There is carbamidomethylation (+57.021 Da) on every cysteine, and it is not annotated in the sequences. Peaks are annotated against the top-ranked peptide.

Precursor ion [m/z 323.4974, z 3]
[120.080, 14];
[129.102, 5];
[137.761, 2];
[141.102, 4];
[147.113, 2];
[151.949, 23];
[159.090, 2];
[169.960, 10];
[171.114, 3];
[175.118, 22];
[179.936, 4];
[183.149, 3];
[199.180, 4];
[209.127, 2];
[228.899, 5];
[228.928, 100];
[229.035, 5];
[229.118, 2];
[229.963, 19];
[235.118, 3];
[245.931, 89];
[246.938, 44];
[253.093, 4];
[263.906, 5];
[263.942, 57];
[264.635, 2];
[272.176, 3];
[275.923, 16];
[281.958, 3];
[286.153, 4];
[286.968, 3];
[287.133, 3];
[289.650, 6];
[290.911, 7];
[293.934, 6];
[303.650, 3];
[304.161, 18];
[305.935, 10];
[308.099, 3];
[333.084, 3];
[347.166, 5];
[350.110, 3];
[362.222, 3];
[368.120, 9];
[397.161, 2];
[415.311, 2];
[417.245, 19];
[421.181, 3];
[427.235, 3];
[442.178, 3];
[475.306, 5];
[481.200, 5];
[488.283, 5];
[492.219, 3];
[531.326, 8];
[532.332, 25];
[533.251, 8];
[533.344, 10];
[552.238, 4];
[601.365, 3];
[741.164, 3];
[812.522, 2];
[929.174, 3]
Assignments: {"y1": 175.118, "y3(2+)": 209.127, "y2-H2O": 286.153, "y2-NH3": 287.133, "y2": 304.161, "b3-H2O": 350.110, "b3": 368.120, "y3": 417.245, "y7(2+)": 427.235, "b4": 481.200, "y4": 488.283, "b5": 552.238, "y5": 601.365}
Candidate: DN(+0.98)HLAIER - 98%
Modified residues: deamidation on N2 | Explained intensity: 15% | Cleavages seen: 6 of 7 | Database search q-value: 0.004 | Protein match: Band 4.1-like protein 1 (EPB41L1, Q9H4G0) | Species: Homo sapiens | Precursor neutral mass: 967.470 Da

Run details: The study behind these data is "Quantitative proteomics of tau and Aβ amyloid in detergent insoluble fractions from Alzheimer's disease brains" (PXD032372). Species: Homo sapiens. The sample: material: frontal cortex; clinical group: Alzheimer's disease. Proteins were cut into peptides with trypsin. Instrument = Orbitrap Eclipse; fragmentation = HCD.